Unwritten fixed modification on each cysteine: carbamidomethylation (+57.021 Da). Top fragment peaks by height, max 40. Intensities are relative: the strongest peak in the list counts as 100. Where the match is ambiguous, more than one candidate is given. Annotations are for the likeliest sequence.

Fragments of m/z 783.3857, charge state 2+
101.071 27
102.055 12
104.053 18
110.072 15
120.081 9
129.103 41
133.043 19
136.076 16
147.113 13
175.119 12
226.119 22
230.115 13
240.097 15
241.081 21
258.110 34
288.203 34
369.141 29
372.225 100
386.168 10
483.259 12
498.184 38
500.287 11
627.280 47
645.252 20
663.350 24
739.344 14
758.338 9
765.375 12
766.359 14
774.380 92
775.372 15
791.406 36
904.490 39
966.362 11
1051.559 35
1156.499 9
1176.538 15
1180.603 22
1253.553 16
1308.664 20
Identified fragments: y1 +K (147.113), y3 +PQ (372.225), y4 +Q (500.287), y5 +Y (663.350), y6 +Q (791.406), y7 +L (904.490), y8 +F (1051.559), y9 +E (1180.603), y10 +Q (1308.664), b2 +QE (258.110), b3 +Q (386.168), b6 +EFL (775.372), y1-H2O (129.103), y4-NH3 (483.259), b2-H2O (240.097), b2-NH3 (241.081), b3-NH3 (369.141), b4-NH3 (498.184), b5-NH3 (645.252), b6-NH3 (758.338), b9-H2O (1176.538), a1 (101.071), a2 (230.115), prec-H2O^2 (774.380), int(QP) (226.119), immonium E (102.055), immonium F (120.081), immonium Y (136.076)
Peptide call: QEQEFLQYQPQK 0.99
Modifications: none
Calculated mass: 1564.7522 Da
Share of listed intensity explained: 77%
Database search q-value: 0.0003
Cleavage: one end was not made by the enzyme
Order taken from the database: Q1-E2, P10-Q11

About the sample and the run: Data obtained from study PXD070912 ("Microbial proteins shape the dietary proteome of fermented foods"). Protease used: trypsin. Precursors were fragmented using HCD; instrument: Orbitrap Exploris 480.